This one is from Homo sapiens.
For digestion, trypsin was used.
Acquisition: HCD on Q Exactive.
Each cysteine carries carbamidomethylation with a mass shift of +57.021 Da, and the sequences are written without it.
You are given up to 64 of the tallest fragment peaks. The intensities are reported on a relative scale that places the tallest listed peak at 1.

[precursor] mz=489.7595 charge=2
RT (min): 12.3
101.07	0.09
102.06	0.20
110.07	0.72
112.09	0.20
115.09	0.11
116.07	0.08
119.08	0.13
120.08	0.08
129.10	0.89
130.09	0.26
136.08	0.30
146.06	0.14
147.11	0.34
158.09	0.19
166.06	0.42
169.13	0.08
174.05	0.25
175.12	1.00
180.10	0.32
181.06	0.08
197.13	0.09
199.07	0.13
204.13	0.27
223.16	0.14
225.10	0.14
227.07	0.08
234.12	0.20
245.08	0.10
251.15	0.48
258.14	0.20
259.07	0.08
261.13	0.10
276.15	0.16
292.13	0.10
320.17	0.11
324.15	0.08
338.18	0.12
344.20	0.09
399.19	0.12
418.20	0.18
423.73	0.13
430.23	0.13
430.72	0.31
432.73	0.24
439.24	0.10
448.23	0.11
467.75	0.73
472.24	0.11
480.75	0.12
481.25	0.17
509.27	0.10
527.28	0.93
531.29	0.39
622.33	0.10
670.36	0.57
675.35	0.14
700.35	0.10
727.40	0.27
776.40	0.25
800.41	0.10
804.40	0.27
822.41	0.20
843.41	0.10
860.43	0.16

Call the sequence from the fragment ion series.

Since the precursor at m/z 489.7595 has charge 2+, its neutral mass is 977.504 Da.

y series (read from the C-terminus; start 19.018, water plus a proton):
y1 175.12: +156.10 = R
y3 418.20: +243.08 = a gap, perhaps D + Q, or E + N
y4 531.29: +113.09 = L/I
Remainder from the last y ion to MH+: 447.22 = residues not identified by this step

b ions in order from the N-terminus, measured from a proton (1.007):
b2 292.13: +291.12 = a gap, perhaps Q + Y
b3 448.23: +156.10 = R
b5 675.35: +227.12 = a gap, perhaps A + R, or L/I + N, or Q + V
b6 804.40: +129.05 = E
Step from the last b ion to MH+ less water: 156.10 = R

b 675.35 plus y 418.20 differs from the neutral mass plus two protons by 114.03 = N

These singly charged ions give only part of the sequence: <gap 291.12>RLNER. Any L could be I.

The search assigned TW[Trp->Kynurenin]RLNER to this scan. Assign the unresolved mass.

- TW[Trp->Kynurenin]: calculated 291.122, observed 291.12
Peptide mass: 977.504 Da (calculated).

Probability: 0.90
Peak identities: 175.12 = y1+; 418.20 = y3+; 531.29 = y4+; 344.20 = y5++; 439.24 = y6++; 292.13 = b2+; 448.23 = b3+; 675.35 = b5+; 338.18 = b5++; 804.40 = b6+; 158.09 = y1-NH3+; 670.36 = y5-NH3+; 860.43 = y6-NH3+; 430.23 = y6-H2O++; 430.72 = y6-NH3++; 776.40 = a6+; 480.75 = prec-H2O++; 481.25 = prec-NH3++; 102.06 = imm E; 112.09 = imm R-NH3